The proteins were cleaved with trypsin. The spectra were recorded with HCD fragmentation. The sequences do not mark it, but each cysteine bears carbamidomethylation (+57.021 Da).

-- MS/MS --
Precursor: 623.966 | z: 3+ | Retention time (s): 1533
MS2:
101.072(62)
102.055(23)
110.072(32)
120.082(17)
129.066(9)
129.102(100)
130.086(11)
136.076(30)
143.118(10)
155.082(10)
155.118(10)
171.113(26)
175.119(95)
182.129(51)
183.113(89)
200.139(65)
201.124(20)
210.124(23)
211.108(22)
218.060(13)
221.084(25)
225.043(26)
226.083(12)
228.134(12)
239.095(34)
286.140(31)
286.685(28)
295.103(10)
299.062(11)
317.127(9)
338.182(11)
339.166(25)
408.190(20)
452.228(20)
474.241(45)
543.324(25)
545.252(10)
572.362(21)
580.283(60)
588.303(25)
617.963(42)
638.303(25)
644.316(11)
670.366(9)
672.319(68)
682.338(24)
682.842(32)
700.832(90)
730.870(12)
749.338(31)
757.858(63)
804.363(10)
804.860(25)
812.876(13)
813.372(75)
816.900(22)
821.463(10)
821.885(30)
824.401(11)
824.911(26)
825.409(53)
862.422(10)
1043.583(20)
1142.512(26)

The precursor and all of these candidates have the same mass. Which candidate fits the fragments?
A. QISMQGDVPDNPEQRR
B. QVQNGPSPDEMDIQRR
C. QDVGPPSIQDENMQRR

Candidate B. For the b and y ions, the match counts are 1 for A, 10 for B and 1 for C.

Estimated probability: 0.99
Fragment ions: 101.07 a1, 102.06 imm E, 155.08 internal GP, 175.12 y1, 200.14 a2, 210.12 b2-H2O, 211.11 b2-NH3, 228.13 b2, 286.69 y4++, 338.18 b3-H2O, 339.17 b3-NH3, 452.23 b4-H2O, 474.24 y7++, 572.36 y4, 580.28 y9++, 617.96 prec-H2O+++, 670.37 y5-NH3, 672.32 y11++, 700.83 y12++, 749.34 y13-NH3++, 757.86 y13++, 812.88 y14-H2O++, 813.37 y14-NH3++, 821.89 y14++